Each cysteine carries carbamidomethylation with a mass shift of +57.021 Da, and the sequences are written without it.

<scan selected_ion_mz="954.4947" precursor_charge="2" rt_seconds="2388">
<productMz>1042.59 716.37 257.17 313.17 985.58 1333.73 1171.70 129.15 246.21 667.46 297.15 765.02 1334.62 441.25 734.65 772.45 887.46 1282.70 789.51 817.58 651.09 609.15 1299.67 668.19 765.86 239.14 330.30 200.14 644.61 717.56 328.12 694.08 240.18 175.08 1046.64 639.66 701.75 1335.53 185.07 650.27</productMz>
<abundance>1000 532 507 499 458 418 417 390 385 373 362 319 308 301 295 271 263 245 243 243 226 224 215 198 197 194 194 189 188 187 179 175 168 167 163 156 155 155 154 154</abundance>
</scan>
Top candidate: IAQQPAQEGPATPTLTER (confident, 99%)
PTMs: none | Molecular formula: C81H134N24O29 | Theoretical neutral mass: 1906.9749 Da | Precursor mass error: -0.0 ppm | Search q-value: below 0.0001 | Neutral mass: 1906.975 Da | Residues whose order the peaks leave open: I1-A2, P5-A6, P10-A11, P13-E17
Peak labels:
175.08 y1
185.07 b2
313.17 b3
441.25 b4
650.27 y12^2+
716.37 y6
717.56 y6 iso1
734.65 y14^2+
789.51 y15-18^2+
817.58 y7
985.58 y9
1042.59 y10
1171.70 y11
1282.70 y12-17
1299.67 y12

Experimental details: The specimen is from Mycolicibacterium smegmatis. The sample: material: whole cells; medium: Middlebrook 7H9; time: mid-exponential phase (OD600 0.8); genotype: nagA deletion mutant. Digestion protease: trypsin. The instrument was Orbitrap Fusion. Fragment m/z values are accurate only to about 0.5.